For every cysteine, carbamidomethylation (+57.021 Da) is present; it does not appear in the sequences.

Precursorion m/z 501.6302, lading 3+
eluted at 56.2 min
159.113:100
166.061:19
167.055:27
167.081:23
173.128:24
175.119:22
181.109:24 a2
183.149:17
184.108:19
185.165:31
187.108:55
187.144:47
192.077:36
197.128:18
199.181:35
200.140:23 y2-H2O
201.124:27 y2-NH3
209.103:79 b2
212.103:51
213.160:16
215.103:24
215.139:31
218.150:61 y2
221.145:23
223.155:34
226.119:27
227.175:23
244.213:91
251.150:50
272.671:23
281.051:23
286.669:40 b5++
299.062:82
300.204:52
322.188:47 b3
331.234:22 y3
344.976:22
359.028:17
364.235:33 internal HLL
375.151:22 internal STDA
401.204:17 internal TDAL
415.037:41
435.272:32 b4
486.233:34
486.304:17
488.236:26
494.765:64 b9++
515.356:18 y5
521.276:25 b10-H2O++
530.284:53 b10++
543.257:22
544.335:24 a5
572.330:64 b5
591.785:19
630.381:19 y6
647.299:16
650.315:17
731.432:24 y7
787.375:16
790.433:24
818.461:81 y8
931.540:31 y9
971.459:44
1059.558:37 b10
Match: AHLLHISTDALIAK
Reliability: near certain, 99%
Modified residues: none
Elemental formula: C68H115N19O19
Error: +4.7 ppm
Bond coverage: 11 of 13
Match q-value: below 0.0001
From protein: Proteasome regulatory subunit, putative (EHI_179970, C4M648)
Residues: 146-159
Organism: Entamoeba histolytica
Residues the ladder does not order: A1-H2, A13-K14

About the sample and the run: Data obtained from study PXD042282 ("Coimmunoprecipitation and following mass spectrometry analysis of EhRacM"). Sample species: Entamoeba histolytica HM-1:IMSS. Sample details: strain: HM-1:IMSS; material: trophozoites; genotype: HA-EhRacM overexpression; treatment: DSP crosslinking; medium: BIS medium; extract: anti-HA co-immunoprecipitation eluate. The protease used was trypsin. Data acquired on Orbitrap Fusion Lumos.